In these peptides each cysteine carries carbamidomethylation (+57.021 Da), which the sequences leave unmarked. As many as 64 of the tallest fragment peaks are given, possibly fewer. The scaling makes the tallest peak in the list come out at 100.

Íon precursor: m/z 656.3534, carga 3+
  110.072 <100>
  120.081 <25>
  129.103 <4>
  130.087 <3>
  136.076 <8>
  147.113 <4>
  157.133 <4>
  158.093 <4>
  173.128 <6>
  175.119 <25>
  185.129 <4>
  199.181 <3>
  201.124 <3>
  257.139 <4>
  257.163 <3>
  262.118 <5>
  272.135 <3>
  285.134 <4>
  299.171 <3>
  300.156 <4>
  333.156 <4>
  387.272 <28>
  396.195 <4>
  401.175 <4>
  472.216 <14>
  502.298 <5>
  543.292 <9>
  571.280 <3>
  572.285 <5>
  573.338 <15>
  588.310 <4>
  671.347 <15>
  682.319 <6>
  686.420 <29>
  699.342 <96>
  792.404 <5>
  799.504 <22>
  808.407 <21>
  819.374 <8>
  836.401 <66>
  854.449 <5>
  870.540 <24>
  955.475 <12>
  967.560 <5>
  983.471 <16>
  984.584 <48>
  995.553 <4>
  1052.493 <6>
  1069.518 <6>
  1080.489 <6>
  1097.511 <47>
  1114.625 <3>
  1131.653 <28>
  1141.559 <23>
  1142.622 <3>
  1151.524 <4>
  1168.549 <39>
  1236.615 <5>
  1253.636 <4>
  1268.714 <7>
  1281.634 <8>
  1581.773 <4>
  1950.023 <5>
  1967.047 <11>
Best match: RDEAVQHFNALLADLVR, 0.99
Monoisotopic mass: 1966.0385 Da | Backbone bonds with an ion: 14 of 16 | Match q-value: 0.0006 | Order taken from the database: R1-D2, L15-V16
Fragment annotation: 110.072: Imm-H, 120.081: Imm-F, 157.133: internal AL-CO, 158.093: y1-NH3, 175.119: y1, 185.129: internal AL, 257.139: internal HF-CO, 257.163: y2-NH3, 262.118: internal FN, 272.135: b2, 285.134: internal HF, 299.171: internal AVQ, 300.156: internal EAV, 333.156: internal FNA, 387.272: y3, 401.175: b3, 472.216: b4, 502.298: y4, 543.292: a5, 571.280: b5, 573.338: y5, 671.347: a6, 682.319: b6-NH3, 686.420: y6, 699.342: b6, 799.504: y7, 808.407: a7, 819.374: b7-NH3, 836.401: b7, 870.540: y8, 955.475: a8, 967.560: y9-NH3, 983.471: b8, 984.584: y9, 1069.518: a9, 1080.489: b9-NH3, 1097.511: b9, 1114.625: y10-NH3, 1131.653: y10, 1151.524: b10-NH3, 1168.549: b10, 1253.636: a11, 1268.714: y11, 1281.634: b11, 1967.047: prec

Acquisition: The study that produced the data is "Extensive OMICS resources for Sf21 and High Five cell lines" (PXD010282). The study covers Spodoptera frugiperda and Trichoplusia ni. Sample conditions: strain: Sf21; material: cells; extract: tryptic peptides, high pH reversed-phase prefractionated; method: MaxQuant Andromeda peak list, HCD FTMS. Digestion was done with trypsin. Where isotope peaks gave a fragment's charge, it was converted to its singly charged m/z.